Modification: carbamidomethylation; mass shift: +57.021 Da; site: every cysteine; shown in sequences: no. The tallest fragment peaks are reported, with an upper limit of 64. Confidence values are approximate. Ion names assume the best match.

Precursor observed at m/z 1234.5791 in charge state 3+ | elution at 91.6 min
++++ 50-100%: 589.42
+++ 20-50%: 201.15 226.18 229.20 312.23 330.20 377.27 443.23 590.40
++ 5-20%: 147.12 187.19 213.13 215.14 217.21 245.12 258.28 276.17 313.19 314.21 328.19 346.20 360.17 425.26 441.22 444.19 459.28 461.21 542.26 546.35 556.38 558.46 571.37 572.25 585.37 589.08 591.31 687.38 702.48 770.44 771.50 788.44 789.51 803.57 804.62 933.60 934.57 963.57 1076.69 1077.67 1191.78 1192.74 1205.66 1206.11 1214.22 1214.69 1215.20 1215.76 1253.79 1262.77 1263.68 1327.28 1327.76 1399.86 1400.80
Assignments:
147.12  y1 +K
276.17  y2 +E
377.27  y3 +T
589.42  y5 +PD
702.48  y6 +L
803.57  y7 +T
963.57  y8 +C
1076.69  y9 +I
1191.78  y10 +D
1262.77  y11 +A
1399.86  y12 +H
1214.22  y21^2+
229.20  b2 +DL
330.20  b3 +T
443.23  b4 +L
558.46  b5 +D
687.38  b6 +E
788.44  b7 +T
258.28  y2-H2O
360.17  y3-NH3
571.37  y5-H2O
312.23  b3-H2O
425.26  b4-H2O
770.44  b7-H2O
201.15  a2
444.19  b4 13C
590.40  y5 13C
771.50  b7-H2O 13C
1077.67  y9 13C
1192.74  y10 13C
1263.68  y11 13C
1400.80  y12 13C
Peptide: DLTLDETYVPKPFDGESFTFHADICTLPDTEK (confidence 99%)
Mods: only the fixed ones | Chemical formula: C166H245N37O57S | Theoretical neutral mass: 3700.7131 Da | Precursor mass error: +0.6 ppm | Share of listed intensity explained: 65% | Bond coverage: 18 of 31 | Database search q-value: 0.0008 | Precursor neutral mass: 3700.715 Da | Termini: one end was not made by the enzyme

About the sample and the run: enzyme=trypsin. MS2 fragmentation method: HCD. Low-resolution MS/MS; allow 0.5 m/z on fragment masses.